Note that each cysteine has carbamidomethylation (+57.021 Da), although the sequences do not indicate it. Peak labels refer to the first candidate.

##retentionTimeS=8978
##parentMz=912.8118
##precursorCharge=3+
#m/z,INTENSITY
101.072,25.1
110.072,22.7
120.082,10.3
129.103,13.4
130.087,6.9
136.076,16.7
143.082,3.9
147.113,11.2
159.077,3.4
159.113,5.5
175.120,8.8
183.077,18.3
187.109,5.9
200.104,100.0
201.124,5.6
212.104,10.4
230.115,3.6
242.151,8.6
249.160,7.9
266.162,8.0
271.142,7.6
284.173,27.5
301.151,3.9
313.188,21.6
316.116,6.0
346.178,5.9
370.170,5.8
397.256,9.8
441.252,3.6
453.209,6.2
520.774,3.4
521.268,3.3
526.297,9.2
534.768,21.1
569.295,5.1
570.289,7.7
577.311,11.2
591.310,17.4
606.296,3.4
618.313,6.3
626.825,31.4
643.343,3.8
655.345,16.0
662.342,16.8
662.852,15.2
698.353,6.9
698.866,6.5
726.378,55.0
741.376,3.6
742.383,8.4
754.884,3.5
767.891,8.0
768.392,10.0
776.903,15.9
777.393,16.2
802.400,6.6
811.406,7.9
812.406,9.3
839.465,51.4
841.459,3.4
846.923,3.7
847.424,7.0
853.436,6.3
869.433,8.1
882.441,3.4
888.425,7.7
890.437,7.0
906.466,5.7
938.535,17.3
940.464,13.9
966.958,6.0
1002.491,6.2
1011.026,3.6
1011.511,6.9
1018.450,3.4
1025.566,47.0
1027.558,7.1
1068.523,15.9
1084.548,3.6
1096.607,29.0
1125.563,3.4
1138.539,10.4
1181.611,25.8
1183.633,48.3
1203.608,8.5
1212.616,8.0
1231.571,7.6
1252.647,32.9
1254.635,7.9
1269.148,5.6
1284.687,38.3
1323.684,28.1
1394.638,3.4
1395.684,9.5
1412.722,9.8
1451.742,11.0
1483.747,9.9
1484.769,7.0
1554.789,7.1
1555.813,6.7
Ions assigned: y1 147.113 | y2 284.173 | y3 397.256 | y4 526.297 | y5 655.345 | y6 726.378 | y7 839.465 | y8 938.535 | y9 1025.566 | y10 1096.607 | y11 1183.633 | y12 1284.687 | y14 1484.769 | y15 1555.813 | y19 2+ 1011.026 | y20 2+ 1084.548 | y22 2+ 1212.616 | y23 2+ 1269.148 | b2 200.104 | b3 313.188 | b4 441.252 | b7 853.436 | b8 940.464 | b9 1068.523 | b9 2+ 534.768 | b10 1181.611 | b10 2+ 591.310 | b11 1252.647 | b11 2+ 626.825 | b12 1323.684 | b12 2+ 662.342 | b14 2+ 777.393 | y1-H2O 129.103 | y1-NH3 130.087 | y2-H2O 266.162 | y22-H2O 2+ 1203.608 | b2-NH3 183.077 | b11-NH3 2+ 618.313 | b14-H2O 2+ 768.392 | b15-NH3 2+ 812.406 | b16-H2O 2+ 847.424 | internal-AA 143.082 | internal-SA 159.077 | internal-SV-CO 159.113 | internal-SV 187.109 | internal-QI 242.151 | imm(Q) 101.072 | imm(H) 110.072 | imm(F) 120.082
Best hit: AQIQQFHSQIAAQ(deam)TSASVLAEELHK, probability 95%
Formula: C119H190N34O40 | Calculated monoisotopic mass: 2735.3879 Da | Mass error: +9.4 ppm | Share of listed intensity explained: 72% | Backbone bonds with an ion: 23 of 24 | Protein: Kinectin (KTN1, Q86UP2) | Protein positions: 583-607 | Organism: Homo sapiens

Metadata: The sample derives from Homo sapiens. Conditions of this sample: material: cell line; clinical group: cervical cancer; strain: ME180C13. The peptides come from proteins digested with trypsin. Fragmentation was carried out by HCD.